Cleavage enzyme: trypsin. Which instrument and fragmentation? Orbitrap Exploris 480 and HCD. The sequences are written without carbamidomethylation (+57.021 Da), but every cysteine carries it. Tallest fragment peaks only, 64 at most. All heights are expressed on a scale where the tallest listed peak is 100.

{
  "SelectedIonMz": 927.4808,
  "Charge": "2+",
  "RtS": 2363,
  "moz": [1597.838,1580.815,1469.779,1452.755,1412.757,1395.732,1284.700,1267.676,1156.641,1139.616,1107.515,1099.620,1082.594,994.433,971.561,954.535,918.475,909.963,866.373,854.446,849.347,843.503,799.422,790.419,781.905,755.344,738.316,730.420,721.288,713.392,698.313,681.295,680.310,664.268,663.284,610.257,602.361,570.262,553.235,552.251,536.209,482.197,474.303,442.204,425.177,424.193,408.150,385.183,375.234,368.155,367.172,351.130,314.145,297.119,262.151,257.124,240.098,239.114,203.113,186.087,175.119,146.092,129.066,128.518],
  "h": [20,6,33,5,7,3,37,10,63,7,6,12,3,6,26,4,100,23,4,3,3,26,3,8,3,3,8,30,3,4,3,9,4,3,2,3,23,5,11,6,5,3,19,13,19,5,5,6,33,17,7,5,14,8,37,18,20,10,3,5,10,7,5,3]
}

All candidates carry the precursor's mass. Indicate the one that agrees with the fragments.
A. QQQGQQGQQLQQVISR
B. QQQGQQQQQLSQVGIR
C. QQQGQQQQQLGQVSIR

Answer A: QQQGQQGQQLQQVISR.

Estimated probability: 99%
Peak assignments:
175.12	y1
186.09	internal QG
239.11	b2-H2O
240.10	b2-NH3
257.12	b2
262.15	y2
314.15	internal QQG
367.17	b3-H2O
368.16	b3-NH3
375.23	y3
385.18	b3
424.19	b4-H2O
425.18	b4-NH3
442.20	b4
474.30	y4
552.25	b5-H2O
553.24	b5-NH3
570.26	b5
602.36	y5
680.31	b6-H2O
681.30	b6-NH3
713.39	y6-NH3
730.42	y6
738.32	b7-NH3
755.34	b7
790.42	y14-H2O^2
799.42	y14^2
843.50	y7
854.45	y15-H2O^2
866.37	b8-NH3
918.48	precursor-H2O^2
954.54	y8-NH3
971.56	y8
994.43	b9-NH3
1082.59	y9-NH3
1099.62	y9
1107.52	b10-NH3
1139.62	y10-NH3
1156.64	y10
1267.68	y11-NH3
1284.70	y11
1395.73	y12-NH3
1412.76	y12
1452.76	y13-NH3
1469.78	y13
1580.82	y14-NH3
1597.84	y14